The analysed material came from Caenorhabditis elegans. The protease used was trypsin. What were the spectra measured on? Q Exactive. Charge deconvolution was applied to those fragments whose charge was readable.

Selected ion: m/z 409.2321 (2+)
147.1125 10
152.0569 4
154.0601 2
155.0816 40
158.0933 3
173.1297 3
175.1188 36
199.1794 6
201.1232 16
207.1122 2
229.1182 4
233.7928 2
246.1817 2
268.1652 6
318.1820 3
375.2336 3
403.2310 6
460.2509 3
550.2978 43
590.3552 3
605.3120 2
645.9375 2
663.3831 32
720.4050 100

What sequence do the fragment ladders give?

The precursor, m/z 409.2321 with charge state 2+, has neutral mass 816.450 Da.

y ions, from the C-terminus, starting at water plus a proton (19.018):
y1 175.1188: +156.1010 = R
y3 403.2310: +228.1122 = tentatively D + L/I, or E + V, or M + P, order unknown
y4 550.2978: +147.0668 = F
y5 663.3831: +113.0853 = L/I
y6 720.4050: +57.0219 = G
Final y -> MH+: 97.05 = P

b ladder (N-terminus first), start = proton (1.007):
b2 155.0816: +154.0743 = tentatively G + P, order unknown
b3 268.1652: +113.0836 = L/I

From these steps alone: PGLF[228.1122]R. Mass does not tell L from I, so L stands for either.

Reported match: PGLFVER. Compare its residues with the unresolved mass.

228.1122: VE, 228.111 by calculation
Whole peptide: calculated 816.449 Da, measured 816.450.

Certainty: fairly confident, 90%
Runners-up: PGIEVFR - doubtful, 5%
Matched peaks for the leading candidate: 175.1188 y1, 403.2310 y3, 550.2978 y4, 663.3831 y5, 720.4050 y6, 155.0816 b2, 268.1652 b3, 158.0933 y1-NH3, 201.1232 int(VE-CO), 229.1182 int(VE), 318.1820 int(GLF)